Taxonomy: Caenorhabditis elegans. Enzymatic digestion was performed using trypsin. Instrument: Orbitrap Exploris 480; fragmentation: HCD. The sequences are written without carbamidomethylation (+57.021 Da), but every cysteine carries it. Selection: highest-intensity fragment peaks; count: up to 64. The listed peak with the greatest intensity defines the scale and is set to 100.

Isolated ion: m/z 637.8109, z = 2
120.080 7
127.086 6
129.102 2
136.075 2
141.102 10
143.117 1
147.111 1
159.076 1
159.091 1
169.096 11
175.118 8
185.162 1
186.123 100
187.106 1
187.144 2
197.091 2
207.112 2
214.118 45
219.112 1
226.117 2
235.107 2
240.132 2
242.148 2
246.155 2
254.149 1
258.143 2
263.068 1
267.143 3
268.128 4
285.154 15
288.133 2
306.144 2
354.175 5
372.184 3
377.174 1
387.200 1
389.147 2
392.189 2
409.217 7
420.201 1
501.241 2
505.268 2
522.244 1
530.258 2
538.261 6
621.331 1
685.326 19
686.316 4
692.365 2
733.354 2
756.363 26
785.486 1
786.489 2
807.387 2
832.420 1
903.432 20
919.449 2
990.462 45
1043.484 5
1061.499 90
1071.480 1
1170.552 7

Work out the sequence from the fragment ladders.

For the precursor at m/z 637.8109 in charge state 2+, the neutral mass is 1273.607 Da.

y ions read from the C-terminal end; the starting point is water plus a proton (19.018):
y1 175.118: +156.100 = R
y2 246.155: +71.037 = A
y3 409.217: +163.062 = Y
y4 538.261: +129.044 = E
y5 685.326: +147.065 = F
y6 756.363: +71.037 = A
y7 903.432: +147.069 = F
y8 990.462: +87.030 = S
y9 1061.499: +71.037 = A
From the end of the y ladder to the whole peptide (MH+): 213.12 = tentatively G + R, or N + V, order unknown

Beginning at a proton (1.007), read the b ions from the N-terminus:
b2 214.118: +213.111 = tentatively G + R, or N + V, order unknown
b3 285.154: +71.036 = A
b4 372.184: +87.030 = S

Result: <213.111>ASFAFEYAR, incomplete where a mass is shown.

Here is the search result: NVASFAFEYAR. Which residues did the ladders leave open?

Gap 213.111 -> NV (213.111)
The peptide's calculated mass is 1273.609 Da.

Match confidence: 99%
Annotation:
120.08: Imm-F
136.08: Imm-Y
159.08: int(AS)
175.12: y1
186.12: a2
197.09: b2-NH3
207.11: int(SF-CO)
214.12: b2
219.11: int(FA)
235.11: int(SF)
240.13: int(VAS-H2O)
246.16: y2
258.14: int(VAS)
267.14: b3-H2O
268.13: b3-NH3
285.15: b3
288.13: int(ASF-H2O)
306.14: int(ASF)
354.18: b4-H2O
372.18: b4
392.19: y3-NH3
409.22: y3
501.24: b5-H2O
522.24: y9-H2O(2+)
538.26: y4
685.33: y5
756.36: y6
903.43: y7
990.46: y8
1043.48: y9-H2O
1061.50: y9